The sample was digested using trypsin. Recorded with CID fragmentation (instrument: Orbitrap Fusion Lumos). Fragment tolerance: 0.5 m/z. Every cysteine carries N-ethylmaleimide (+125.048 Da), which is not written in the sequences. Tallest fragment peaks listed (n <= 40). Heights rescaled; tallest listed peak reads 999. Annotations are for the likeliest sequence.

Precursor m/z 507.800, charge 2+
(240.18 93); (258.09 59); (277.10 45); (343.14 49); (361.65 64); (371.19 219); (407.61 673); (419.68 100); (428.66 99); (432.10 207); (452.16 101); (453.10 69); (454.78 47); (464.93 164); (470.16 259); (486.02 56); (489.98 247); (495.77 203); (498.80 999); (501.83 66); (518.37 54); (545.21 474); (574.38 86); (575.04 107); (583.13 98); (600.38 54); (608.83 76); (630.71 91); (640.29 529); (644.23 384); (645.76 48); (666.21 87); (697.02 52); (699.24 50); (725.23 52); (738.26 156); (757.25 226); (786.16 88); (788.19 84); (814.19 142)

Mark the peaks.
m/z 432.10: y4
m/z 545.21: y5 +I
m/z 644.23: y6 +V
m/z 757.25: y7 +L
m/z 428.66: y8(2+) +V
m/z 258.09: b3 +ASV
m/z 371.19: b4 +L
m/z 470.16: b5 +V
m/z 583.13: b6 +I
m/z 452.16: b5-H2O
m/z 343.14: a4
m/z 498.80: parent-H2O(2+)

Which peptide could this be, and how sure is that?
ASVLVINNGK
Probability correct: 99%

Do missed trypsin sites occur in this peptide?
Zero missed sites.

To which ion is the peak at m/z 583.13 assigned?
m/z 583.13 represents b6, namely the first 6 residues (ASVLVI), charge 1+.

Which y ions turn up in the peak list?
y4, y5, y6, y7 and y8.